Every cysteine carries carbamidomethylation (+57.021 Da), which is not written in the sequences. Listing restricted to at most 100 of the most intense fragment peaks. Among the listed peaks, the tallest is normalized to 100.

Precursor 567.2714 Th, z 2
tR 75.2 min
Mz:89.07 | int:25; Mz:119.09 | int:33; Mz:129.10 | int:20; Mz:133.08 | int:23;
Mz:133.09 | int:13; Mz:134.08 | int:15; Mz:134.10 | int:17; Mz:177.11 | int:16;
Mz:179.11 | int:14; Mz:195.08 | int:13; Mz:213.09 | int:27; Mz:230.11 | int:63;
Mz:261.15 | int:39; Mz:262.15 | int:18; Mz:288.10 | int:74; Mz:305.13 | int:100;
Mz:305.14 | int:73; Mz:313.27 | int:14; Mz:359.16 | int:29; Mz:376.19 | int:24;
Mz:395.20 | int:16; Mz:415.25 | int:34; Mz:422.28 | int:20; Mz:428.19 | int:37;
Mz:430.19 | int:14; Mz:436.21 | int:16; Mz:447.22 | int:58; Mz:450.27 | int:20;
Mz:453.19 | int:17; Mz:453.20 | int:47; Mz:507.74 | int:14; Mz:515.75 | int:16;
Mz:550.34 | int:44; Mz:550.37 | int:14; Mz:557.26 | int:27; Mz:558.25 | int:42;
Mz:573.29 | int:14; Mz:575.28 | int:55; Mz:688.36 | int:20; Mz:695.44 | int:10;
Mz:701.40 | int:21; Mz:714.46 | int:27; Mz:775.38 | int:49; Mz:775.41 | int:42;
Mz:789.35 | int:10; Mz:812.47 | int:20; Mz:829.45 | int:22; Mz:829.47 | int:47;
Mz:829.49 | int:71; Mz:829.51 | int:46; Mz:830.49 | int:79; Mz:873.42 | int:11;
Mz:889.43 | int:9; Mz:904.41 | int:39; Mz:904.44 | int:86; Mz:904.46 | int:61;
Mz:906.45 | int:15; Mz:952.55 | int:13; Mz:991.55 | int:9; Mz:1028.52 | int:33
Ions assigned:
* 261.15 = y2 +NK
* 376.19 = y3 +D
* 447.22 = y4 +A
* 575.28 = y5 +Q
* 688.36 = y6 +I
* 775.38 = y7 +S
* 904.44 = y8 +E
* 230.11 = b2 +TQ
* 430.19 = y4-17
* 557.26 = y5-18
* 558.25 = y5-17
* 507.74 = y9-18^2
* 213.09 = b2-17
* 428.19 = b4-18
Likeliest peptide: TQESIQADNK (0.99)
Modifications: none; Molecular formula: C45H76N14O20; Calculated monoisotopic mass: 1132.5360 Da; Error: -6.9 ppm; Matched intensity: 29%; Order not shown by the fragments: T1-Q2, N9-K10

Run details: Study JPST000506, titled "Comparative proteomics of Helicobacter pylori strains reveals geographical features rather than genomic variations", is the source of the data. Sample details: organism: Helicobacter pylori. Protein digestion was performed with trypsin.